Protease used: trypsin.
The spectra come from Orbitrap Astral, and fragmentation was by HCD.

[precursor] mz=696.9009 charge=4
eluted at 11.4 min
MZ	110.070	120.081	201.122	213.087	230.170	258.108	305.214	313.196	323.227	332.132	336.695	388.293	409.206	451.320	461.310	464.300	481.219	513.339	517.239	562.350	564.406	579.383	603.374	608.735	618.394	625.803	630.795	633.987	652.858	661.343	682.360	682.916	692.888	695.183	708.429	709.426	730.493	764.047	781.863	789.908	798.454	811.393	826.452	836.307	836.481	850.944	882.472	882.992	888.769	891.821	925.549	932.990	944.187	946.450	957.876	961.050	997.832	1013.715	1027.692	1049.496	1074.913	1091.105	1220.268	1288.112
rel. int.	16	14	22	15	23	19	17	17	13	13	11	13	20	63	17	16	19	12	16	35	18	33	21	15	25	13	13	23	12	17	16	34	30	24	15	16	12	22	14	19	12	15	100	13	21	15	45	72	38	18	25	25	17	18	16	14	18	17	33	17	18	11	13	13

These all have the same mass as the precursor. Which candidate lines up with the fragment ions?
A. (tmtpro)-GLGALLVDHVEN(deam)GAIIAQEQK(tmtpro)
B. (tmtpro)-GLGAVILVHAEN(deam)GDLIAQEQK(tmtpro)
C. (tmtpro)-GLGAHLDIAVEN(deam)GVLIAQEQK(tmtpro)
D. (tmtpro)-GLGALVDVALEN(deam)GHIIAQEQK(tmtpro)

Candidate B: (tmtpro)-GLGAVILVHAEN(deam)GDLIAQEQK(tmtpro). Looking at matched b and y ions, we get 7 for A, 10 for B, 7 for C and 7 for D.

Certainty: 0.95
Matched peaks: 110.070 = imm H | 305.214 = tag ion | 451.320 = y1 | 562.350 = y2-NH3 | 579.383 = y2 | 603.374 = b4 | 618.394 = b10++ | 682.916 = b11++ | 708.429 = y3 | 826.452 = b14++ | 836.481 = y4 | 882.992 = b15++ | 1027.692 = b8